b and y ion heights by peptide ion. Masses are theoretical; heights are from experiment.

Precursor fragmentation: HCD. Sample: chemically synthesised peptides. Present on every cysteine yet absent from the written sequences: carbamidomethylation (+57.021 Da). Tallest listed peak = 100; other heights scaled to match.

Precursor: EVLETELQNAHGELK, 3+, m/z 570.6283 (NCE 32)
147.113 51 y1
229.118 89 b2
260.197 73 y2
292.164 4 y5²⁺
327.682 3 y6²⁺
342.202 9 b3
384.704 8 y7²⁺
389.239 7 y3
446.261 56 y4
448.733 14 y8²⁺
471.245 3 b4
505.275 63 y9²⁺
569.796 26 y10²⁺
572.293 1 b5
583.320 42 y5
620.320 100 y11²⁺
654.357 28 y6
684.841 39 y12²⁺
701.335 1 b6
741.383 27 y13²⁺
768.400 54 y7
790.918 1 y14²⁺
896.458 37 y8
1009.543 31 y9
1138.585 10 y10
1239.633 12 y11
1368.675 1 y12

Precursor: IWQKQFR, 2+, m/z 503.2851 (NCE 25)
175.119 4 y1
300.171 36 b2
322.187 6 y2
353.703 9 y5²⁺
428.229 8 b3
446.743 92 y6²⁺
450.246 17 y3
556.324 1 b4
578.341 39 y4
684.383 2 b5
706.399 100 y5
831.451 2 b6
892.479 15 y6

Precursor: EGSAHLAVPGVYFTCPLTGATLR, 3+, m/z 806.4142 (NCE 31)
175.119 5 y1
288.203 2 y2
389.251 2 y3
414.751 12 y8²⁺
431.725 1 b9²⁺
460.235 4 b10²⁺
460.288 1 y4
482.199 3 b5
494.766 12 y9²⁺
509.769 13 b11²⁺
517.309 16 y5
545.290 1 y10²⁺
591.301 13 b12²⁺
595.283 8 b6
618.357 18 y6
618.824 1 y11²⁺
664.835 4 b13²⁺
666.321 17 b7
700.356 1 y12²⁺
715.359 4 b14²⁺
731.441 7 y7
749.890 1 y13²⁺
765.389 63 b8
826.927 3 y15²⁺
828.494 100 y8
919.463 12 b10
988.524 31 y9
1018.532 28 b11
1089.572 24 y10
1181.595 15 b12
1236.641 10 y11
1328.663 3 b13
1399.704 4 y12
1429.711 2 b14

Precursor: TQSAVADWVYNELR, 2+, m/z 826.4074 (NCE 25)
175.119 5 y1
230.114 48 b2
288.203 6 y2
317.146 14 b3
388.183 19 b4
417.246 4 y3
487.251 17 b5
531.289 11 y4
558.288 5 b6
632.820 1 y10²⁺
673.315 7 b7
694.352 35 y5
711.854 2 y12²⁺
775.884 1 y13²⁺
793.420 24 y6
859.394 3 b8
958.463 4 b9
979.500 32 y7
1094.526 46 y8
1121.526 1 b10
1165.564 100 y9
1264.632 40 y10
1335.669 21 y11
1364.612 1 b12
1422.701 67 y12

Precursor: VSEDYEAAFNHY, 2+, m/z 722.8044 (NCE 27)
182.081 2 y1
187.108 51 b2
316.150 6 b3
319.140 36 y2
426.188 1 y7²⁺
431.177 35 b4
433.183 33 y3
507.719 3 y8²⁺
565.233 1 y9²⁺
580.251 52 y4
594.241 9 b5
629.754 3 y10²⁺
632.267 2 b11²⁺
651.289 68 y5
673.270 5 y11²⁺
722.326 100 y6
794.320 5 b7
851.368 69 y7
865.357 3 b8
1012.426 1 b9
1014.432 45 y8
1126.469 1 b10
1129.458 50 y9
1258.501 35 y10
1345.533 37 y11

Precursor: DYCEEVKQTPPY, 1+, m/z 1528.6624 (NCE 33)
279.098 10 b2
279.134 13 y2
376.187 65 y3
439.128 43 b3
477.234 6 y4
568.171 42 b4
697.213 100 b5
733.388 24 y6
796.282 38 b6
1052.435 51 b8
1153.483 61 b9
1250.536 6 b10

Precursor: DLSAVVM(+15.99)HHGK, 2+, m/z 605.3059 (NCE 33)
147.113 46 y1
204.134 45 y2
229.118 100 b2
316.150 39 b3
341.193 43 y3
387.187 34 b4
412.216 28 y7²⁺
447.734 29 y8²⁺
478.252 34 y4
486.256 26 b5
491.250 98 y9²⁺
532.253 16 b10²⁺
547.792 18 y10²⁺
625.287 47 y5
724.356 85 y6
823.424 65 y7
894.461 38 y8
981.493 72 y9

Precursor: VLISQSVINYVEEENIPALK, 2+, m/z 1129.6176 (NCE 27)
147.113 3 y1
213.160 20 b2
260.197 5 y2
326.244 7 b3
331.234 3 y3
413.276 6 b4
428.287 100 y4
541.334 5 b5
628.366 10 b6
655.414 7 y6
727.435 12 b7
784.456 7 y7
840.519 6 b8
913.499 9 y8
954.562 3 b9
1042.542 19 y9
1117.625 8 b10
1141.610 18 y10
1216.694 2 b11
1304.673 14 y11
1345.736 1 b12
1418.716 35 y12
1531.800 28 y13
1630.869 6 y14
1717.864 9 b15
1717.901 9 y15
1830.948 3 b16
1845.959 2 y16
1932.991 2 y17

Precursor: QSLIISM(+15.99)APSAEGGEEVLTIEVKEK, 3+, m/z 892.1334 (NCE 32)
147.113 49 y1
216.098 26 b2
329.182 100 b3
404.250 32 y3
442.266 40 b4
503.319 16 y4
632.361 30 y5
846.493 48 y7
860.455 49 b8
907.973 64 y17²⁺
943.491 32 y18²⁺
959.577 45 y8
1060.525 20 y20²⁺
1117.067 21 y21²⁺
1430.774 25 y13

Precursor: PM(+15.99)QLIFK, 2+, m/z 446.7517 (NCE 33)
147.113 85 y1
245.095 46 b2
294.181 85 y2
324.708 2 y5²⁺
373.154 53 b3
398.225 4 y6²⁺
407.265 18 y3
486.238 100 b4
520.349 12 y4
599.322 35 b5
648.408 28 y5
746.391 5 b6
795.443 38 y6

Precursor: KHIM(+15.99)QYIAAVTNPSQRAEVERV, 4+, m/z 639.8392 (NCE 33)
118.086 12 y1
127.087 1 b3³⁺
266.161 4 b2
274.187 5 y2
327.673 3 b5²⁺
379.245 3 b3
390.879 3 y10³⁺
403.230 2 y3
409.205 21 b6²⁺
429.743 4 y7²⁺
465.747 13 b7²⁺
501.266 17 b8²⁺
519.278 2 y14³⁺
536.784 13 b9²⁺
537.289 10 y9²⁺
585.815 55 y10²⁺
586.318 37 b10²⁺
631.341 13 y5
642.836 26 y11²⁺
654.339 9 b5
693.360 79 y12²⁺
693.864 59 b12²⁺
702.378 4 y6
742.894 37 y13²⁺
764.399 17 y20³⁺
778.413 50 y14²⁺
813.932 100 y15²⁺
817.403 21 b6
858.479 2 y7
870.474 13 y16²⁺
930.487 6 b7
1001.524 5 b8
1072.561 4 b9
1073.570 4 y9

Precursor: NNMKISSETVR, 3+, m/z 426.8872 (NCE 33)
175.119 51 y1
188.121 5 y3²⁺
229.093 18 b2
274.187 26 y2
296.158 2 y5²⁺
360.134 8 b3
375.235 100 y3
460.264 17 y8²⁺
488.229 1 b4
504.278 40 y4
525.784 5 y9²⁺
582.806 3 y10²⁺
591.310 49 y5
601.313 3 b5
678.342 73 y6
791.426 48 y7
919.521 8 y8

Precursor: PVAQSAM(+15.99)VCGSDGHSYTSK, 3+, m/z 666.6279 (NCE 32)
147.113 35 y1
197.128 100 b2
234.145 35 y2
268.166 41 b3
335.193 29 y3
361.677 7 y6²⁺
390.188 13 y7²⁺
396.224 27 b4
447.701 8 y8²⁺
483.256 13 b5
491.217 10 y9²⁺
498.256 22 y4
519.728 15 y10²⁺
554.293 33 b6
585.288 50 y5
599.743 26 y11²⁺
701.329 37 b7
722.347 10 y6
722.795 14 y13²⁺
750.814 8 b15²⁺
758.314 11 y14²⁺
779.368 40 y7
800.397 20 b8
801.830 24 y15²⁺
894.395 21 y8
901.378 42 y17²⁺
950.912 13 y18²⁺
981.427 20 y9
1038.449 83 y10
1198.479 77 y11
1297.548 35 y12